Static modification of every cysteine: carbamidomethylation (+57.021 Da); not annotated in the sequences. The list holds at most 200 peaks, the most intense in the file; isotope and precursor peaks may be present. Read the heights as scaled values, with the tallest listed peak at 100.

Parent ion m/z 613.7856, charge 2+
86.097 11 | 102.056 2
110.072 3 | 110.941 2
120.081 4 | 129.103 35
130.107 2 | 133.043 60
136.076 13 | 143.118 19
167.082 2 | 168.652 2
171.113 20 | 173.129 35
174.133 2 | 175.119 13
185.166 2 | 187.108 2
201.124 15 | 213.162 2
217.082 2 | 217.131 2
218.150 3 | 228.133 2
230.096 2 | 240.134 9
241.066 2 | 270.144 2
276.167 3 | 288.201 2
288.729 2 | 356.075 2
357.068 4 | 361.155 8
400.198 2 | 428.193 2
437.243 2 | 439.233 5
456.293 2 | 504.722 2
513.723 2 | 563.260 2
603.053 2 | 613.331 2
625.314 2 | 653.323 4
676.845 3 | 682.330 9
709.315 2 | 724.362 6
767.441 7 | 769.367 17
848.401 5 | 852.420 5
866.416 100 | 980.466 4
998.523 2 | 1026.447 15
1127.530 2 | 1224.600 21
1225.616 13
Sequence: SLCPSGWYTR 99%
Modified residues: only the fixed ones
Monoisotopic mass: 1225.5550 Da
Explained intensity: 61%
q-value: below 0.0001
Stretches of unproven order: S1-L2
Ion assignments: {"86.097": "Imm-L/I", "133.043": "Imm-C(cam)", "136.076": "Imm-Y", "173.129": "a2", "174.133": "a2 isotope", "175.119": "y1", "201.124": "b2", "276.167": "y2", "361.155": "b3", "428.193": "int PSGW", "439.233": "y3", "504.722": "y8-H2O 2+", "513.723": "y8 2+", "625.314": "y4", "682.330": "y5", "769.367": "y6", "848.401": "y7-H2O", "866.416": "y7", "1026.447": "y8"}

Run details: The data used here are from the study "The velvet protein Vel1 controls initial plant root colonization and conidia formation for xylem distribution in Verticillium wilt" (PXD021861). Sample: Verticillium dahliae JR2. The study characterises the four velvet proteins of the plant-pathogenic fungus Verticillium dahliae (Vel1, Vel2, Vel3, Vos1) in development, secondary metabolism and tomato infection. For the proteomics part, GFP-tagged velvet proteins were affinity-purified from vegetative mycelium with GFP-Trap beads and compared with free GFP and wild-type controls to find interaction partners. Recorded for this sample: strain: JR2; material: mycelium; medium: potato dextrose medium; time: 72 h growth; extract: GFP-Trap affinity pull-down. Digestion was done with trypsin. These spectra were measured on Q Exactive HF. Charge deconvolution was applied to those fragments whose charge was readable.